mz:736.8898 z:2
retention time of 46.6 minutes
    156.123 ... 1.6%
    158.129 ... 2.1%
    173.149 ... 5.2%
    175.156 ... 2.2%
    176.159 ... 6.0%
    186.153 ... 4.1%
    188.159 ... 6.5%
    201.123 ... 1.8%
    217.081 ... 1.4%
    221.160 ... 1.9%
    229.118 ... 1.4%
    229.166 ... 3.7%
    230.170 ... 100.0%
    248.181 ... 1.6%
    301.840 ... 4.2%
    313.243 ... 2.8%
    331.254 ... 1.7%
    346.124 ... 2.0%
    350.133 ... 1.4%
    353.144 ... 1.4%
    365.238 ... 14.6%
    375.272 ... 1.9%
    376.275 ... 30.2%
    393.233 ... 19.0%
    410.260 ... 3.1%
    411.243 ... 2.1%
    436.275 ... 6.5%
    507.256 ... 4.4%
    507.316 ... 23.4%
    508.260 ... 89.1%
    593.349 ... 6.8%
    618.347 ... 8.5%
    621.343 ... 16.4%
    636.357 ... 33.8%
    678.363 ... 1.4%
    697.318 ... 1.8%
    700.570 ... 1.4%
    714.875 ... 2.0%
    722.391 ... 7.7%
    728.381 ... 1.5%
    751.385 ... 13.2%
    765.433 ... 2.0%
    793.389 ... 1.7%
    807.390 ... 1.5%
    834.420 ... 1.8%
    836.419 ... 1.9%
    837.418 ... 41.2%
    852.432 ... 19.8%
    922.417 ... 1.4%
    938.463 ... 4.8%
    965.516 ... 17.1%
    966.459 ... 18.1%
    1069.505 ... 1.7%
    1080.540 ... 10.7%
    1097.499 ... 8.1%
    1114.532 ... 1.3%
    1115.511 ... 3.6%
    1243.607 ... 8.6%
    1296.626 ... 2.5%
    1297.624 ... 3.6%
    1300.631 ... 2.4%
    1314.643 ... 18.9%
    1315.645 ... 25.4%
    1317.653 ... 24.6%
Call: (+229.16)-YDITDEMK(+229.16)
Confidence: firm
Modified residues: a TMT 6/10/11-plex tag on the N-terminus and a TMT 6/10/11-plex tag on K8; Formula: C59[13C]8H107N11[15N]2O21S; Precursor error: +1.1 ppm; Share of listed intensity explained: 74%; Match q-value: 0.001; Order taken from the database: none
What each peak is:
y1+ +K(+229.16) 376.275
y2+ +M 507.316
y3+ +E 636.357
y4+ +D 751.385
y5+ +T 852.432
y6+ +I 965.516
y7+ +D 1080.540
b1+ +(+229.16)-Y 393.233
b2+ +D 508.260
b3+ +I 621.343
b4+ +T 722.391
b5+ +D 837.418
b6+ +E 966.459
b7+ +M 1097.499
y3-H2O+ 618.347
y5-H2O+ 834.420
a1+ 365.238
a3+ 593.349
a6+ 938.463
a7+ 1069.505
prec-NH3++ 728.381
internal DI-CO 201.123
internal TD 217.081
internal DI 229.118
internal TDE 346.124
intact tag 230.170

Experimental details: The sample was obtained from Haliotis discus hannai. Sample conditions: run type: fraction series; material: cerebral ganglion; time of day: 00:00 (group D) and 12:00 (group L) mixed in TMT set. Enzymatic digestion was performed using trypsin. Instrument and fragmentation method: LTQ FT, HCD.